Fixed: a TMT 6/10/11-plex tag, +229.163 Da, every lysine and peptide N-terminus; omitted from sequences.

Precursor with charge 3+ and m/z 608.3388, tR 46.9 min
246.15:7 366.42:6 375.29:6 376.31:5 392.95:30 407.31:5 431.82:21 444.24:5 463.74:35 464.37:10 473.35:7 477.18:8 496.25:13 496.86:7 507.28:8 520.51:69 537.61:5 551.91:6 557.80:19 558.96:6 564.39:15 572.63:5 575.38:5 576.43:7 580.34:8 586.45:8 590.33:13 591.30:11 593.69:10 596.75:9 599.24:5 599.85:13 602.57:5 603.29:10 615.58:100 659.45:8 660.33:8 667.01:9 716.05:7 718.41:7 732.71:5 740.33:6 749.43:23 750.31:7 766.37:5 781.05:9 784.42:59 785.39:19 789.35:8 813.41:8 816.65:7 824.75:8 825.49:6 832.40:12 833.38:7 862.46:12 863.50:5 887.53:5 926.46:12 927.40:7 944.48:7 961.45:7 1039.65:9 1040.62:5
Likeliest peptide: TIFSALENDPLFAR
Certainty: 99%
Formula: C81[13C]4H132N19[15N]O24; Theoretical neutral mass: 1821.9828 Da; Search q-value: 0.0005; Source protein: Peroxisomal acyl-coenzyme A oxidase 3 (ACOX3, O15254); Protein positions: 50-63; Species: Homo sapiens
What each peak is:
246.15: y2
603.29: y5
718.41: y6
832.40: y7
961.45: y8
444.24: b2
749.43: b5
862.46: b6
431.82: b6^2+
496.25: b7^2+
659.45: b10^2+
789.35: b12^2+
564.39: y10-H2O^2+
750.31: b5 iso1
833.38: y7 iso1
863.50: b6 iso1

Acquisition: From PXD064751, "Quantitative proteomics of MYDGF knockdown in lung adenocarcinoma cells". Organism: Homo sapiens. Digestion of the proteins employed trypsin. Fragmentation was carried out by CID, with Orbitrap Fusion Lumos as the instrument. The fragment scans are low resolution (about ±0.5 m/z).